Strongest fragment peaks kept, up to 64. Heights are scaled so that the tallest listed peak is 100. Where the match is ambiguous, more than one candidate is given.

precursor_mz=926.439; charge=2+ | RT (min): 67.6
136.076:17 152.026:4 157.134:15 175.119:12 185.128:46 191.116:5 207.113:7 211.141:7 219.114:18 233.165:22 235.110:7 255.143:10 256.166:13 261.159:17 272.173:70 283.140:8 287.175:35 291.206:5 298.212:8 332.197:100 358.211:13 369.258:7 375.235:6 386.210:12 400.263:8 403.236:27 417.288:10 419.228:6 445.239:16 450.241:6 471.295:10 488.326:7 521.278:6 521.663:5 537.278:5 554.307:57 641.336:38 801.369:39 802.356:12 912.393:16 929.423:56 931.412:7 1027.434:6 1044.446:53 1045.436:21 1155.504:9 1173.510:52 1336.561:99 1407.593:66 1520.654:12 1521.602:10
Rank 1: LAFLAYEDQC[+57.0215]SPANPR
ID confidence: near certain
PTMs: carbamidomethylation on C10; Formula: C81H122N22O26S; Theoretical neutral mass: 1850.8621 Da; Matched intensity: 80%; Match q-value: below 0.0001; Protein's organism: Streptococcus pneumoniae; Observed mass: 1850.863 Da; Residues whose order the peaks leave open: L1-A2, P12-A13
Peak identities: {"y1": 175.119, "y2": 272.173, "y3": 386.210, "y5": 554.307, "y6": 641.336, "y7": 801.369, "y8": 929.423, "y9": 1044.446, "y10": 1173.510, "y11": 1336.561, "y12": 1407.593, "y13": 1520.654, "b2": 185.128, "b3": 332.197, "y2-NH3": 255.143, "y5-NH3": 537.278, "y8-NH3": 912.393, "y9-NH3": 1027.434, "y10-H2O": 1155.504, "a2": 157.134, "int AF-CO": 191.116, "int AY-CO": 207.113, "int AF": 219.114, "int FL-CO": 233.165, "int AY": 235.110, "int FL": 261.159, "int PAN": 283.140, "int AFLA": 403.236, "imm. Y": 136.076}

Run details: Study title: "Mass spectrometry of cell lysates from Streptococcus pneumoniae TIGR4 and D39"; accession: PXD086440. Species in the dataset: Streptococcus pneumoniae TIGR4 and Streptococcus pneumoniae D39. The sample: strain: TIGR4; genotype: wild type; material: cell lysate; extract: size-exclusion fractions 4-5, >10 kDa, SDS-PAGE band. Peptides were generated by digestion with trypsin. Note that the instrument was Q Exactive HF.